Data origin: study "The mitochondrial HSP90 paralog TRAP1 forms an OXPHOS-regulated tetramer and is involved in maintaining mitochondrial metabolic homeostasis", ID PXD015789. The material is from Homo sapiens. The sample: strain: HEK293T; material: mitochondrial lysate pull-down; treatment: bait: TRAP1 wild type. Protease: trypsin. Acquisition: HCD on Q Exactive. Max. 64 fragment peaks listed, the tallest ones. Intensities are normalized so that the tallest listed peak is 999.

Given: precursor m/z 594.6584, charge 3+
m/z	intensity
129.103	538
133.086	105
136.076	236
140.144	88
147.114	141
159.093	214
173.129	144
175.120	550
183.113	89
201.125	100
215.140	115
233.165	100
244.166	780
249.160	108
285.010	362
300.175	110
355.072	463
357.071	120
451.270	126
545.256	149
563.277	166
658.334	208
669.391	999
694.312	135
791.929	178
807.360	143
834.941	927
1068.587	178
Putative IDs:
  ISEDLRATLNAFLYR (confidence 0.85)
Modified residues: none
Theoretical neutral mass: 1780.9472 Da
Error: +3.5 ppm
Intensity explained: 46%
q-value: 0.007
Ions assigned: 136.08 -> immonium Y, 173.13 -> a2+, 175.12 -> y1+, 183.11 -> b2-H2O+, 201.13 -> b2+, 215.14 -> int TL, 451.27 -> y3+, 669.39 -> y11++, 834.94 -> y14++, 1068.59 -> y9+